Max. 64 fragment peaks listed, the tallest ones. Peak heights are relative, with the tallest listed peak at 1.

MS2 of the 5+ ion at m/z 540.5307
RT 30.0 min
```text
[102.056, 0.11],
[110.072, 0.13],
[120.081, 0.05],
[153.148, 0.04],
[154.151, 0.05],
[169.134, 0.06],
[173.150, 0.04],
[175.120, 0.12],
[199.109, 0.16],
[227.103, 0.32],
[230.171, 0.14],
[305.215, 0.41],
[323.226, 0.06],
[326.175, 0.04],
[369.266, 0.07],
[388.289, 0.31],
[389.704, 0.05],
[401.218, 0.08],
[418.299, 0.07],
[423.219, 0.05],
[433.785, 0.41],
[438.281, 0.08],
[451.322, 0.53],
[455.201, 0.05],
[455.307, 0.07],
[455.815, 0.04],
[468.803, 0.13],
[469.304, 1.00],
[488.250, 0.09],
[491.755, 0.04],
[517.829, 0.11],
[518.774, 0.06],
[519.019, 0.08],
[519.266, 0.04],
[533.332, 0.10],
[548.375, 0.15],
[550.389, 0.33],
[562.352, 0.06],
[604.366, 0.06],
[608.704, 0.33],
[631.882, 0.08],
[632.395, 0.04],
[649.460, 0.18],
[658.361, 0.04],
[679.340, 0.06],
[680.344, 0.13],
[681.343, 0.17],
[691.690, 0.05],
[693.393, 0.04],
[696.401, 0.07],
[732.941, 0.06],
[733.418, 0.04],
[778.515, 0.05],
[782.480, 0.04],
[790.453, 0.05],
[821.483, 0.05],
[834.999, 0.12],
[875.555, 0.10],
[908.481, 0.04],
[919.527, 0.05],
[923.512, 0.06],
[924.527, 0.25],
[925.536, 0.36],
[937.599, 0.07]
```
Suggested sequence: (+304.21)-K(+304.21)EAPPMEK(+304.21)PEVVK(+304.21) (good)
Mods: a TMTpro tag on the N-terminus, a TMTpro tag on K1, a TMTpro tag on K8 and a TMTpro tag on K13; Formula: C98[13C]28H212N20[15N]8O32S; Precursor mass error: -2.7 ppm; Share of listed intensity explained: 55%; Cleavages seen: 10 of 12; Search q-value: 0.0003; From protein: Small ribosomal subunit protein uS19 (Rps15, P62843); Location: 65-77; Organism: Mus musculus; Residues the ladder does not order: P5-M6, P9-E10
Marked peaks: 451.322 y1, 550.389 y2, 649.460 y3, 875.555 y5, 438.281 y5++, 369.266 b1++, 433.785 b2++, 937.599 b3, 469.304 b3++, 517.829 b4++, 631.882 b6++, 696.401 b7++, 608.704 b8+++, 199.109 PE-CO internal, 227.103 PE internal, 326.175 PEV internal, 455.201 PPME internal, 562.352 EK(+304.21) internal, 693.393 MEK(+304.21) internal, 790.453 PMEK(+304.21) internal, 102.056 imm E, 305.215 whole tag

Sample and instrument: Sampled organism(s): Mus musculus. Conditions of this sample: material: medial prefrontal cortex. Proteins were digested with trypsin. Spectra were acquired on Orbitrap Fusion Lumos.